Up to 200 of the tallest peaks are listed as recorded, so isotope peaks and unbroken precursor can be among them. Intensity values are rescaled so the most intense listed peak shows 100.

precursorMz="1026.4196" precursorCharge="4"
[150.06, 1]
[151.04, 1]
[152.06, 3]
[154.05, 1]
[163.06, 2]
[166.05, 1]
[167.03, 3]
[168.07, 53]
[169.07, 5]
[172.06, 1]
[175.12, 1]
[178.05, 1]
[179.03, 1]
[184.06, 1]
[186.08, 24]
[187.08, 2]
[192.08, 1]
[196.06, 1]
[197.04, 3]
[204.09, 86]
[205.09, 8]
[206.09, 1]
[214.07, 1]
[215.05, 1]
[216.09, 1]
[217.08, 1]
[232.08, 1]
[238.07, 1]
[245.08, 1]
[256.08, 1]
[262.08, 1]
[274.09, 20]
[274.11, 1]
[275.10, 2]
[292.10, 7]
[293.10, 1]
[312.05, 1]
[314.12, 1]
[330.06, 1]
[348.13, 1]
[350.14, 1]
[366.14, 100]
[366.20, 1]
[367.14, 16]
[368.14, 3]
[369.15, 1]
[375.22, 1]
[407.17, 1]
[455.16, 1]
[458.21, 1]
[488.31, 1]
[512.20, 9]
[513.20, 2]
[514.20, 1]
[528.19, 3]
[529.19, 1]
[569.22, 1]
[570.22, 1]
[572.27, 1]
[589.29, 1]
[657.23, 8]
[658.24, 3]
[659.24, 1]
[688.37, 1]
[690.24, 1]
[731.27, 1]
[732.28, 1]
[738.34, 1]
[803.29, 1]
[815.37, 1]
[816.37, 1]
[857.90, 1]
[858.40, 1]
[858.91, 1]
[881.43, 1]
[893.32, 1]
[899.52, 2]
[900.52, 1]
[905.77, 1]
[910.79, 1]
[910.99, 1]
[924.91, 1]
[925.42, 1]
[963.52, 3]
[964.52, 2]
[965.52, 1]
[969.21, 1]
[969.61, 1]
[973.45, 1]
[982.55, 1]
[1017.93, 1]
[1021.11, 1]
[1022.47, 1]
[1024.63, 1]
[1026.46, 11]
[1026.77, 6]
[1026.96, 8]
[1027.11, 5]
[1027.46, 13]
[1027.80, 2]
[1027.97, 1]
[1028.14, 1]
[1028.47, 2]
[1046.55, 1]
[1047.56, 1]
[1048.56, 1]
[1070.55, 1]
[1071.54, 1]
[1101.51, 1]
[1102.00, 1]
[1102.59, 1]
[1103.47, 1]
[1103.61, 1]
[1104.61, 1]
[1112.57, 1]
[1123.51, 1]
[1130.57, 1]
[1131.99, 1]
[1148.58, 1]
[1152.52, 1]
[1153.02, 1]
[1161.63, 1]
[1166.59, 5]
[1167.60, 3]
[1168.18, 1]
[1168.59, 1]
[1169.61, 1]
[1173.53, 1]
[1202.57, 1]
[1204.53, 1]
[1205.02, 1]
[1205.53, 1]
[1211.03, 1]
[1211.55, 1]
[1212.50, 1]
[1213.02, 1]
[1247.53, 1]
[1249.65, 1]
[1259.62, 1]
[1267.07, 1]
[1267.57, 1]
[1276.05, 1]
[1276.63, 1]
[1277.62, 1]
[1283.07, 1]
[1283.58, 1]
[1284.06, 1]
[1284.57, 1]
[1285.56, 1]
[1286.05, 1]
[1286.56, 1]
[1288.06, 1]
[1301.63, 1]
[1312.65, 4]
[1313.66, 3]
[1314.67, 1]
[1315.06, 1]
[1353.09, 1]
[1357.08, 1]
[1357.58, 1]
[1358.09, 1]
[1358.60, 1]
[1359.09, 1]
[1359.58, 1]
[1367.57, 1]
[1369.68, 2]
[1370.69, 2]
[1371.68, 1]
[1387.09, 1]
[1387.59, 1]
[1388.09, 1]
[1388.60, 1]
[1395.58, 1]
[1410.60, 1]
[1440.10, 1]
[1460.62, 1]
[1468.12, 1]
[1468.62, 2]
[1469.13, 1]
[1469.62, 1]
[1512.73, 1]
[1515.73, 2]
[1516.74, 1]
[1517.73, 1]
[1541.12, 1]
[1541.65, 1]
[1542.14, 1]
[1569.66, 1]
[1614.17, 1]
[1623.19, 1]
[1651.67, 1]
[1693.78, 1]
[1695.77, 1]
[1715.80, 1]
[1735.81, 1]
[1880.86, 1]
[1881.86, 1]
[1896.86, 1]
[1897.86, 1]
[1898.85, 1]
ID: unassigned

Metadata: Protein cleavage by trypsin. Peptides were fragmented with HCD.